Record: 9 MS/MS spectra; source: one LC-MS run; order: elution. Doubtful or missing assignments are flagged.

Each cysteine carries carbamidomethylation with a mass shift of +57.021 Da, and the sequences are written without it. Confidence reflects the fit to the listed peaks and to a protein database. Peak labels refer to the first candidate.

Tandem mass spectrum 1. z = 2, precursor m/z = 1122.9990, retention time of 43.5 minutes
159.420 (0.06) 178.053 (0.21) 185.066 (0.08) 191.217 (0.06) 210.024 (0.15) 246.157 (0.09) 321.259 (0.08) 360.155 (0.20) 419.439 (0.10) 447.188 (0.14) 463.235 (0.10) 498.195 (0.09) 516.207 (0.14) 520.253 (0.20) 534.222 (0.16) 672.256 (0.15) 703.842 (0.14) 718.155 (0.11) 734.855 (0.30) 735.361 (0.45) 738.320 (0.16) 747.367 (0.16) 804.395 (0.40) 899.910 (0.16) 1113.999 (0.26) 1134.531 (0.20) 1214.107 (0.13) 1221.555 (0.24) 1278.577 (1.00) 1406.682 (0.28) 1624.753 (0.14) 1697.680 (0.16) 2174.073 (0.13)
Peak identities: 1278.577 = y15, 804.395 = y10, 1406.682 = y16, 1113.999 = prec-H2O^2, 1221.555 = y14, 360.155 = b3, 520.253 = y6, 1134.531 = y13, 747.367 = y9, 899.910 = y20^2, 534.222 = b5, 1624.753 = y18, 703.842 = y16^2, 516.207 = b5-H2O, 447.188 = b4
Putative IDs: {"[Gln->pyro-Glu]-QFTSSSSMKGSCGIGGGIGGGSSR": "90%"}

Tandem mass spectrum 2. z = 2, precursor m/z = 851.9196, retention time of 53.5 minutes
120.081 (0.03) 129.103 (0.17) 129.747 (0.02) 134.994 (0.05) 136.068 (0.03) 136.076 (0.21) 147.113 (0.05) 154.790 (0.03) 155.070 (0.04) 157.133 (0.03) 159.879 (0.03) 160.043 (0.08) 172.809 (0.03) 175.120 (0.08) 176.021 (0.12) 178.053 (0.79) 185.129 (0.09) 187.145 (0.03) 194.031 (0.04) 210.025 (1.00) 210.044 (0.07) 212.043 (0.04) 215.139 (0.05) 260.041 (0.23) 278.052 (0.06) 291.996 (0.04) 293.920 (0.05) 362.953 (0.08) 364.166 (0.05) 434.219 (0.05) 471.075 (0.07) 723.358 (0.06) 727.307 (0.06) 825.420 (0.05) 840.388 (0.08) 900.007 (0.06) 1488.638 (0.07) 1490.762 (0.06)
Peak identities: 136.076 = imm. Y, 129.103 = y1-H2O, 185.129 = b2, 840.388 = y7, 727.307 = y6, 147.113 = y1, 364.166 = y3, 157.133 = a2
Putative IDs: {"IALTTAEYLAYECGK": "85%"}

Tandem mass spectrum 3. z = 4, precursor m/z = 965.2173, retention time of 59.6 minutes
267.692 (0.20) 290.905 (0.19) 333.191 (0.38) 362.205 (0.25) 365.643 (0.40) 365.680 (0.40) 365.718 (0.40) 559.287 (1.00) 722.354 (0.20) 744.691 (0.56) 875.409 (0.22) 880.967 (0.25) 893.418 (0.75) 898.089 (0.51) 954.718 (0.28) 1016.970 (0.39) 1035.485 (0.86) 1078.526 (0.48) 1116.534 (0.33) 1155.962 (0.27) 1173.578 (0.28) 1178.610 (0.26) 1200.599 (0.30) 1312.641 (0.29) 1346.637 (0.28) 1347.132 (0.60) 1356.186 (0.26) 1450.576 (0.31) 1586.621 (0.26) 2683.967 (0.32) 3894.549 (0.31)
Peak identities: 559.287 = y4, 1035.485 = y9, 893.418 = y7, 1347.132 = b25-NH3^2, 744.691 = b21^3, 333.191 = y2, 1116.534 = b21^2, 1346.637 = b25-H2O^2, 875.409 = y7-H2O, 722.354 = y5
Putative IDs: {"SLLEEDAIRVGGTNHSHATQDLYDSIAAGNYPEWK": "60%"}

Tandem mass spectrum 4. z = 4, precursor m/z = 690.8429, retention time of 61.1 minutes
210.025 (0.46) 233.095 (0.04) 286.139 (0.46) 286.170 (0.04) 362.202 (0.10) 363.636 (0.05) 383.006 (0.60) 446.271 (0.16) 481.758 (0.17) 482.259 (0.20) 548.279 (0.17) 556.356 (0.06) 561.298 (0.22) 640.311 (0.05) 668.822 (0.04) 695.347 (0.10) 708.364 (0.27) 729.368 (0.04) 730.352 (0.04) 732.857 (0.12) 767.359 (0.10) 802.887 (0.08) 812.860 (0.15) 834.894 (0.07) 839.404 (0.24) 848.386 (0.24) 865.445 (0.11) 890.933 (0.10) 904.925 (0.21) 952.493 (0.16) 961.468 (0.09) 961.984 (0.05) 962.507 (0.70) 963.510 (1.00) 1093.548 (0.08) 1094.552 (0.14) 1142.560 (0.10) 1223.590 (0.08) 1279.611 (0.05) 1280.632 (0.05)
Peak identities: 708.364 = y6, 839.404 = y7, 848.386 = b15^2, 561.298 = y5, 904.925 = b16^2, 446.271 = y4, 952.493 = y8, 812.860 = b14^2, 732.857 = b13^2, 1142.560 = b10, 961.468 = b17^2, 1279.611 = b11, 640.311 = b11^2, 668.822 = b12^2
Putative IDs: {"FGGLRDGYYIHGQCAIIMFDVTAR": "90%"}
Probable second peptide in the scan: GVEMPGLFWGASK/2 at m/z 689.84, with 286.139 = b3, 362.202 = y4, 548.279 = y5, 695.347 = y6, 962.507 = y9, 1093.548 = y10

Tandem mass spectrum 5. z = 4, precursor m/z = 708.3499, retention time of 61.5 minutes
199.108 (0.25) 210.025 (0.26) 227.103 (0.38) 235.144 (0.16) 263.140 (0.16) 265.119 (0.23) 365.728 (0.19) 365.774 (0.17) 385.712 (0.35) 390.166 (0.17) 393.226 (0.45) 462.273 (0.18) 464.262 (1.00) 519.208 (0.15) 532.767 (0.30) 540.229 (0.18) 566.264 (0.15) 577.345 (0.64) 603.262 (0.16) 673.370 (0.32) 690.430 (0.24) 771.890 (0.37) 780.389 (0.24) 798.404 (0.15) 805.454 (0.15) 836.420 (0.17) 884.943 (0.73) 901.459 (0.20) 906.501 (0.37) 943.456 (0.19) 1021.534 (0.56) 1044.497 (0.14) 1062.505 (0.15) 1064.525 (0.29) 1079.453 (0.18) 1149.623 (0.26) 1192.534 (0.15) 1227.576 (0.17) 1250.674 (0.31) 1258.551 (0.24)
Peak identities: 464.262 = y4, 884.943 = y15^2, 577.345 = y5, 1021.534 = y9, 393.226 = y3, 227.103 = int(PE), 771.890 = y13^2, 906.501 = y8, 1250.674 = y11, 1149.623 = y10, 199.108 = int(TP), 690.430 = y6, 780.389 = b6-H2O, 265.119 = a2, 943.456 = b7-H2O, 836.420 = y14^2, 390.166 = int(PEY), 805.454 = y7, 1062.505 = b8, 798.404 = b6, 519.208 = int(PEYE), 1044.497 = b8-H2O
Putative IDs: {"EYKLTYYTPEYETKDTDILAAFR": "99%"}
Probable second peptide in the scan: SFKVPNPMYYVA/2 at m/z 708.35, with 462.273 = b4, 673.370 = b6, 901.459 = b8, 1064.525 = b9

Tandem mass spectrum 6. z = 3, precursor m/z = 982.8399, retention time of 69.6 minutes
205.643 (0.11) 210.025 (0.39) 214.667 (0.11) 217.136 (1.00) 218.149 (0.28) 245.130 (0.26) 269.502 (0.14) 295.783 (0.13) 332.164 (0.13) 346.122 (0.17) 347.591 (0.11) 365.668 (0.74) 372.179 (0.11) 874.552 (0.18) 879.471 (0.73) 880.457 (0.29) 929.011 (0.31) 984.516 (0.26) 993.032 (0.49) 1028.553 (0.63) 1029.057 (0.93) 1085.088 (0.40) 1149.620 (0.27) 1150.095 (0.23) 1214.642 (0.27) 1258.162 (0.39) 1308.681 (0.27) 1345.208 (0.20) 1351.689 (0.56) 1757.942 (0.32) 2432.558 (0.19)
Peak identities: 217.136 = a2, 1029.057 = y20^2 isotope, 879.471 = y17^2, 1028.553 = y20^2, 1351.689 = y26^2, 993.032 = y19^2, 1085.088 = y21^2, 1757.942 = y17, 929.011 = y18^2, 218.149 = y2, 1149.620 = y22^2, 984.516 = y19-NH3^2, 245.130 = b2, 346.122 = int(SEE), 332.164 = b3
Putative IDs: {"MISTSEEIAQVGTISANGEREIGELIAK": "90%"}

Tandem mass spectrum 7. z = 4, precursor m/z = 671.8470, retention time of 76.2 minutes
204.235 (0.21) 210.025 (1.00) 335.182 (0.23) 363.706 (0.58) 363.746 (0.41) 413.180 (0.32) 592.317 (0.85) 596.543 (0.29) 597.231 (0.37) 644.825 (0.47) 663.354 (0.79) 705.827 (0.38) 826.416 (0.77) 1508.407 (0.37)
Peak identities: 592.317 = y5, 663.354 = y6, 826.416 = y7, 644.825 = b10^2
Putative IDs: {"YNQLLRIEEELGSEAIYAGVNFR": "60%"}

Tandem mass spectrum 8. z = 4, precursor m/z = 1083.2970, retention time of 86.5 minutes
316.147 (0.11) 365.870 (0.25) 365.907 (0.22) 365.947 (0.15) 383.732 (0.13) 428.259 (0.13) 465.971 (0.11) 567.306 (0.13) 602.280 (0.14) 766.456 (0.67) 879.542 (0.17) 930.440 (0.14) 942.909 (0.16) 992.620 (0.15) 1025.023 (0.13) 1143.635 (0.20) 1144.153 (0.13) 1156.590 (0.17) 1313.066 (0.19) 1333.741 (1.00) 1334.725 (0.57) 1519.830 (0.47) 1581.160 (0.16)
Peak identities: 1333.741 = y12, 766.456 = y7, 1519.830 = y13, 1143.635 = y20^2, 879.542 = y8, 992.620 = y9, 428.259 = y4, 383.732 = y7^2, 316.147 = int(DVT)
Putative IDs: {"LFIQTM[Oxidation]DPADEDKFDFDPLDVTKIWPEDILPLQPVGR": "60%"}

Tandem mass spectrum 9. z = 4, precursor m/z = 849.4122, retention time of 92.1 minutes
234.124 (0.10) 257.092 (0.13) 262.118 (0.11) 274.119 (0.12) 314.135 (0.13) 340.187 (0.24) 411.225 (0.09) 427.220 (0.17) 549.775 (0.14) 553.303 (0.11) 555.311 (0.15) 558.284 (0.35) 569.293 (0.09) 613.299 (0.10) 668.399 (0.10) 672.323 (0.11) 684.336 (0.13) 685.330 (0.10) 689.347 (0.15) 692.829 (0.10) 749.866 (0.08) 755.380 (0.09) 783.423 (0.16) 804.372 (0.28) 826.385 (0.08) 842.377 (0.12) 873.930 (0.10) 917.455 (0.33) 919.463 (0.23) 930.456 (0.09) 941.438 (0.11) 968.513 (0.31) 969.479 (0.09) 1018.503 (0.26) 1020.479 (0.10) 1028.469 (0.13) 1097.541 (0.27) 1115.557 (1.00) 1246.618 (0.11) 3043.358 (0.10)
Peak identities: 1115.557 = y10, 558.284 = y10^2, 917.455 = y8, 804.372 = y7, 1097.541 = y10-H2O, 1018.503 = y9, 340.187 = int(PEL), 427.220 = int(SPEL), 689.347 = y6, 555.311 = int(PTIDK), 549.775 = y10-NH3^2, 684.336 = b6, 314.135 = int(SPE), 274.119 = b2, 553.303 = int(PELAAA), 262.118 = int(FN), 672.323 = y6-NH3, 613.299 = b5, 234.124 = int(FN-CO), 668.399 = int(PTIDKL), 755.380 = b7, 411.225 = int(PELA)
Putative IDs: {"WSPELAAACEVWKEITFNFPTIDKLDGQE": "90%"}

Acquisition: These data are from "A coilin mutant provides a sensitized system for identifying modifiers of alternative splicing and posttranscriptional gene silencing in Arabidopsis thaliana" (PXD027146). Organism of origin: Arabidopsis thaliana. Recorded for this sample: strain: Col-0; material: seedlings; time: 2 weeks old. The digestion used trypsin. Fragment spectra were generated by HCD and measured on Q Exactive.